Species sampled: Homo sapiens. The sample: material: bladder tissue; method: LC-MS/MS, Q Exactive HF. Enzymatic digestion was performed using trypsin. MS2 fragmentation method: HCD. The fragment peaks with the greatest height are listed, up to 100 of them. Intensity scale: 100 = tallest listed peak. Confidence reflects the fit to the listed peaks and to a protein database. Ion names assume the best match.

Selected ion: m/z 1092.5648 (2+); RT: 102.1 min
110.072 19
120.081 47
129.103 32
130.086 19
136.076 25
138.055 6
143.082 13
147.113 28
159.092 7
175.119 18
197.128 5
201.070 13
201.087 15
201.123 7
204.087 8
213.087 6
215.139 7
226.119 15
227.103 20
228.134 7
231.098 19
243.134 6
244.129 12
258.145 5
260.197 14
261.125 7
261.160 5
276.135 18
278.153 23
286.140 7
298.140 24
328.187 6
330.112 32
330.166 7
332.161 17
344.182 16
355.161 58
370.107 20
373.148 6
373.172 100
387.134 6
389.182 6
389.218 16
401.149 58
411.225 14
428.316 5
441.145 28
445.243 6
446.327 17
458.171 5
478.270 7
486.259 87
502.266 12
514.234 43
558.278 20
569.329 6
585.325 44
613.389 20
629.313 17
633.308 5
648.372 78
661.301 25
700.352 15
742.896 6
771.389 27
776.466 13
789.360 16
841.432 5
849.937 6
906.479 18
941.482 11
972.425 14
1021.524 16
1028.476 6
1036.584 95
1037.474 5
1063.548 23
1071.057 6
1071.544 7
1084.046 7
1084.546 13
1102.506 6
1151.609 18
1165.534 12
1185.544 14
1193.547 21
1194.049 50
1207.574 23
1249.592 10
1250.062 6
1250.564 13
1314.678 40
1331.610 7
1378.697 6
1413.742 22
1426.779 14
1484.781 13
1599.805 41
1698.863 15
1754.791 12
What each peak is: y1 +K = 147.113 | y2 +L = 260.197 | y5 +PYQ = 648.372 | y6 +K = 776.466 | y8 +PY = 1036.584 | y9 +D = 1151.609 | y10 +Y = 1314.678 | y11 +V = 1413.742 | y12 +A = 1484.781 | y12(2+) = 742.896 | y13 +D = 1599.805 | y14 +V = 1698.863 | y14(2+) = 849.937 | y15(2+) +L = 906.479 | y17(2+) +TE = 1021.524 | b1 +[Carbamyl]-V = 143.082 | b2 +T = 244.129 | b3 +E = 373.172 | b4 +L = 486.259 | b5 +V = 585.325 | b6 +D = 700.352 | b7 +A = 771.389 | y1-H2O = 129.103 | y1-NH3 = 130.086 | y14-NH3(2+) = 841.432 | b2-H2O = 226.119 | b3-H2O = 355.161 | parent-NH3(2+) = 1084.046 | int(DP) = 213.087 | int(EL-CO) = 215.139 | int(TE) = 231.098 | int(EL) = 243.134 | int(PY) = 261.125 | int(VDA) = 286.140 | int(LVD) = 328.187 | int(TEL) = 344.182 | int(PYQ) = 389.182 | int(PYK) = 389.218 | int(PYQL) = 502.266 | Y immonium = 136.076 | parent-NH3(2+)+i = 1084.546
Match: [Carbamyl]-VTELVDAVYDPYKPYQLK (0.99)
PTMs: carbamylation on the N-terminus; Monoisotopic mass: 2183.1150 Da; Precursor mass error: +0.0 ppm; Explained intensity: 53%; Bond coverage: 14 of 17; Source protein: Conserved oligomeric Golgi complex subunit 7 (COG7, P83436); Species: Homo sapiens; Order taken from the database: P11-Y12, P14-Q16